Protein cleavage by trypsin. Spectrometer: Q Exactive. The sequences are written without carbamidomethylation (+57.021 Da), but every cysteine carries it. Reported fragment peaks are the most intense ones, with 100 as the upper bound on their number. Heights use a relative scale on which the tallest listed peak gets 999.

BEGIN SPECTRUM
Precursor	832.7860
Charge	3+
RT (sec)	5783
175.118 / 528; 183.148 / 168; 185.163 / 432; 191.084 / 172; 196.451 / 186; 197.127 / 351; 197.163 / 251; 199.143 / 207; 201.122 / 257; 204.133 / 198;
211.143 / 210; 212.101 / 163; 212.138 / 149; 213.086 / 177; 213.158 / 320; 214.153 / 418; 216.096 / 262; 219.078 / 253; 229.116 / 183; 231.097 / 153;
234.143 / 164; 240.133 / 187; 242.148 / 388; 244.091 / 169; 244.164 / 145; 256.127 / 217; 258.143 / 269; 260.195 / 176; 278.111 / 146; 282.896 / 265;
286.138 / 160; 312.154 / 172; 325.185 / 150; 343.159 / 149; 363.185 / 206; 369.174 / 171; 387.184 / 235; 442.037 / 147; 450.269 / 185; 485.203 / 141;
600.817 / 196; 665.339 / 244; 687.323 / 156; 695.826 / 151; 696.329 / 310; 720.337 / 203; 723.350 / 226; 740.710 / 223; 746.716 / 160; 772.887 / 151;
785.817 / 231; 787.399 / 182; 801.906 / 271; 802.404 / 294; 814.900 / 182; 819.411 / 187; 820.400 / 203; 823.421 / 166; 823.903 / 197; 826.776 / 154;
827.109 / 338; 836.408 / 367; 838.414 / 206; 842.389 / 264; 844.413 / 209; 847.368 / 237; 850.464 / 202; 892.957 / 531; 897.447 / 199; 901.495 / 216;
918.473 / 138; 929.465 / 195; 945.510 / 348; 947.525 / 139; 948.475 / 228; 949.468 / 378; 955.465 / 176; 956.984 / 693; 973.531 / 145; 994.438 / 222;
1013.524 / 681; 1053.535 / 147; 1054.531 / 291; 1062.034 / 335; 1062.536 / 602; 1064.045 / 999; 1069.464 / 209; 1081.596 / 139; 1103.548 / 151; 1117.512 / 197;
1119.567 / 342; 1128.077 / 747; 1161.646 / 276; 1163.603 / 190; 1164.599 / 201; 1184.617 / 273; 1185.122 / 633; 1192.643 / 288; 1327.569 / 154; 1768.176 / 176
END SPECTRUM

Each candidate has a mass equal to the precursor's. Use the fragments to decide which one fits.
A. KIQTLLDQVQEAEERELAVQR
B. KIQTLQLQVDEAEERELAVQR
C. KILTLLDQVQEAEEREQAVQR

Candidate B, KIQTLQLQVDEAEERELAVQR. Count the b and y ions that match: 8 for A, 10 for B and 3 for C.

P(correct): 0.99
Fragment ions: y1 = 175.118, int QVD = 343.159, y10^2 = 600.817, y11^2 = 665.339, precursor-H2O^3 = 826.776, precursor-NH3^3 = 827.109, y14^2 = 836.408, y15^2 = 892.957, y16-NH3^2 = 948.475, y16^2 = 956.984, y17^2 = 1013.524, y18^2 = 1064.045, y19-NH3^2 = 1119.567, y19^2 = 1128.077, y20^2 = 1184.617, y20^2 13C = 1185.122
Looks chimeric with: YGGPPPESAHSGAQPTIGTEIFVGK [z=3] - y2 = 204.133, b3 = 278.111, y4 = 450.269, y8 = 850.464, y11 = 1161.646